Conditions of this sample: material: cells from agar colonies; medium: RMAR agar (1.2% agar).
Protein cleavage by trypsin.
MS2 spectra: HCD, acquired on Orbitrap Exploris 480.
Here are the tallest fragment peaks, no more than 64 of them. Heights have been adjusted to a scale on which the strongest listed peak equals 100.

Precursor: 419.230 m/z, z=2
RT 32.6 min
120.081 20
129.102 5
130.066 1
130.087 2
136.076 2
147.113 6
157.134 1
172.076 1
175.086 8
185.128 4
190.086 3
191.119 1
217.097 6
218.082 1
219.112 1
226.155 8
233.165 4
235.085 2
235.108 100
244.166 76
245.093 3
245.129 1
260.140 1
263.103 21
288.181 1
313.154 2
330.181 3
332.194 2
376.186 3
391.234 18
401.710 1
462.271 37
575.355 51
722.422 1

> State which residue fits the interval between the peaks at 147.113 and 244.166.
The observed gap, 97.053, agrees with the residue mass of proline (P), 97.053.

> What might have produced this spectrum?
1) DFIAFPK (high, 99%)

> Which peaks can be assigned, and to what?
m/z 120.081: immonium F
m/z 129.102: y1-H2O
m/z 130.087: y1-NH3
m/z 147.113: y1
m/z 157.134: int(IA-CO)
m/z 185.128: int(IA)
m/z 191.119: int(AF-CO)
m/z 219.112: int(AF)
m/z 226.155: y2-H2O
m/z 235.108: a2
m/z 244.166: y2
m/z 245.093: b2-H2O
m/z 245.129: int(FP)
m/z 263.103: b2
m/z 288.181: y5++
m/z 332.194: int(FIA)
m/z 376.186: b3
m/z 391.234: y3
m/z 462.271: y4
m/z 575.355: y5
m/z 722.422: y6

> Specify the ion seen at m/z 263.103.
The peak at m/z 263.103 is b2: the first 2 residues (DF), charge 1+.

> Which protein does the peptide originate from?
Aspartate--tRNA ligase (aspS, F0RAR2, Cellulophaga lytica), residues 547 to 553.